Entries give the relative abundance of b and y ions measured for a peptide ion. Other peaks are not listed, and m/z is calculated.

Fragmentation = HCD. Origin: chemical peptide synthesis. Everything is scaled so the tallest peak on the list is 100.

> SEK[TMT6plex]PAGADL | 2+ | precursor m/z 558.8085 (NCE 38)
(132.102 16%) "y1"
(217.082 8%) "b2"
(247.129 33%) "y2"
(336.200 2%) "b4(2+)"
(371.718 2%) "b5(2+)"
(375.187 2%) "y4"
(400.229 7%) "b6(2+)"
(435.748 6%) "b7(2+)"
(446.225 2%) "y5"
(450.771 2%) "y7(2+)"
(493.261 4%) "b8(2+)"
(515.293 14%) "y8(2+)"
(543.277 20%) "y6"
(574.340 100%) "b3"
(671.393 3%) "b4"
(742.430 14%) "b5"
(799.451 12%) "b6"
(870.488 10%) "b7"
(900.535 5%) "y7"
(985.515 9%) "b8"

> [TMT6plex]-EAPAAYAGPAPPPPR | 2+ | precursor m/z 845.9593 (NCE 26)
(175.119 3%) "y1"
(272.172 2%) "y2"
(359.213 57%) "b1"
(369.224 5%) "y3"
(430.250 100%) "b2"
(466.277 7%) "y4"
(527.303 4%) "b3"
(563.330 34%) "y5"
(598.340 11%) "b4"
(631.338 4%) "y13(2+)"
(666.857 6%) "y14(2+)"
(669.377 17%) "b5"
(731.420 10%) "y7"
(788.441 20%) "y8"
(832.440 18%) "b6"
(859.478 16%) "y9"
(903.477 15%) "b7"
(960.499 14%) "b8"
(1022.542 18%) "y10"
(1093.579 10%) "y11"
(1128.589 45%) "b10"
(1164.616 6%) "y12"
(1225.641 3%) "b11"
(1261.669 95%) "y13"
(1332.706 37%) "y14"

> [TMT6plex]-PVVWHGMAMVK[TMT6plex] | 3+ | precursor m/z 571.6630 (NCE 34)
(376.276 88%) "y1"
(424.753 39%) "b5(2+)"
(426.291 8%) "b2"
(453.263 100%) "b6(2+)"
(475.344 34%) "y2"
(501.775 12%) "y7(2+)"
(525.360 40%) "b3"
(554.302 53%) "b8(2+)"
(606.385 35%) "y3"
(619.822 9%) "b9(2+)"
(677.422 48%) "y4"
(711.439 43%) "b4"
(808.462 18%) "y5"
(865.484 48%) "y6"

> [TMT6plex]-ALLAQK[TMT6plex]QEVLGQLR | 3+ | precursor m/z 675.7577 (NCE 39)
(175.119 100%) "y1"
(288.203 14%) "y2"
(301.207 92%) "b1"
(414.291 76%) "b2"
(416.262 5%) "y3"
(473.283 27%) "y4"
(527.375 57%) "b3"
(542.368 41%) "b6(2+)"
(586.367 24%) "y5"
(598.413 30%) "b4"
(606.397 27%) "b7(2+)"
(650.401 16%) "y9(2+)"
(670.919 97%) "b8(2+)"
(685.436 32%) "y6"
(714.430 16%) "y10(2+)"
(720.453 49%) "b9(2+)"
(726.471 14%) "b5"
(749.949 24%) "y11(2+)"
(776.995 22%) "b10(2+)"
(805.506 16%) "b11(2+)"
(806.491 22%) "y12(2+)"
(814.478 19%) "y7"
(863.033 24%) "y13(2+)"
(869.535 22%) "b12(2+)"
(926.077 16%) "b13(2+)"
(942.537 16%) "y8"

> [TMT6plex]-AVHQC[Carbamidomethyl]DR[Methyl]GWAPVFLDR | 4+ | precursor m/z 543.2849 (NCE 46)
(175.119 96%) "y1"
(269.171 9%) "b3(2+)"
(290.146 15%) "y2"
(301.207 96%) "b1"
(333.200 8%) "b4(2+)"
(370.861 3%) "b7(3+)"
(373.713 1%) "y6(2+)"
(389.868 6%) "b8(3+)"
(400.276 100%) "b2"
(403.230 22%) "y3"
(413.216 4%) "b5(2+)"
(451.894 4%) "b9(3+)"
(470.729 6%) "b6(2+)"
(475.573 2%) "b10(3+)"
(537.335 27%) "b3"
(550.298 60%) "y4"
(555.787 5%) "b7(2+)"
(584.298 12%) "b8(2+)"
(615.841 3%) "y10(2+)"
(649.367 25%) "y5"
(665.393 5%) "b4"
(677.338 22%) "b9(2+)"
(712.856 9%) "b10(2+)"
(746.420 18%) "y6"
(753.370 3%) "y12(2+)"
(940.451 5%) "b6"
(1003.536 2%) "y8"
(1060.557 3%) "y9"

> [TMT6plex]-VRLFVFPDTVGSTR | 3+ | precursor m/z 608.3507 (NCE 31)
(175.119 22%) "y1"
(243.174 9%) "b2(2+)"
(373.250 12%) "b4(2+)"
(416.712 34%) "y8(2+)"
(420.220 22%) "y4"
(422.784 25%) "b5(2+)"
(490.246 12%) "y9(2+)"
(496.318 62%) "b6(2+)"
(519.289 12%) "y5"
(544.845 6%) "b7(2+)"
(602.358 100%) "b8(2+)"
(620.336 59%) "y6"
(652.882 22%) "b9(2+)"
(702.416 9%) "b10(2+)"
(730.927 12%) "b11(2+)"
(735.363 22%) "y7"
(745.492 3%) "b4"
(774.443 9%) "b12(2+)"
(824.967 6%) "b13(2+)"
(832.416 72%) "y8"
(844.561 12%) "b5"
(979.484 12%) "y9"
(991.629 16%) "b6"